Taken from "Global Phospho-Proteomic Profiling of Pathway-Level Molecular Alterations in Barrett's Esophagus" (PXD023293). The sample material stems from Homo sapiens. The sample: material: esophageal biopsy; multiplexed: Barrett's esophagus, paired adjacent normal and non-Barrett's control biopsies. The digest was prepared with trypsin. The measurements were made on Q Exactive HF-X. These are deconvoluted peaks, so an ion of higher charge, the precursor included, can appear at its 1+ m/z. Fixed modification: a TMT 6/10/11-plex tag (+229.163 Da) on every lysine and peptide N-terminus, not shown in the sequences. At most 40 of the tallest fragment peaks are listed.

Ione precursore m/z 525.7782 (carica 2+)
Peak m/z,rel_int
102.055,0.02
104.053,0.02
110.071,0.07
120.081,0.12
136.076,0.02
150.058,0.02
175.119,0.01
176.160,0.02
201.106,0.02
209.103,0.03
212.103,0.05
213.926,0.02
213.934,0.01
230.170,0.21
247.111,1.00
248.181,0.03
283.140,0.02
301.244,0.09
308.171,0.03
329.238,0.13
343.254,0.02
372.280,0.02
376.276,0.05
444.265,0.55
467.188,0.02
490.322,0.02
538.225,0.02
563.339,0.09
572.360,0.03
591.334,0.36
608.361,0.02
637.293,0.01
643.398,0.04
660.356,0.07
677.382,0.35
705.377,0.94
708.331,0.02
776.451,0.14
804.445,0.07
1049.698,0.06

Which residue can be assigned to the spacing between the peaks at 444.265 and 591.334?
Observed 147.069, residue mass 147.068, matched to phenylalanine (F).

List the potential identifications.
VDFNVPM
How sure: secure, 98%

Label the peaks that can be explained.
247.111 y2+ | 705.377 b4+ | 444.265 b2+ | 591.334 b3+ | 677.382 a4+ | 230.170 cleaved tag | 776.451 a5+ | 329.238 b1+ | 120.081 imm. F | 563.339 a3+ | 301.244 a1+ | 804.445 b5+ | 150.058 y1+ | 104.053 imm. M

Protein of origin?
Phosphoglycerate kinase 1 (PGK1, P00558), residues 23 to 29 (not unique: other genes encoding it, 1).

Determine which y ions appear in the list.
y1 and y2.

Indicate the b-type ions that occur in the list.
b1, b2, b3, b4 and b5.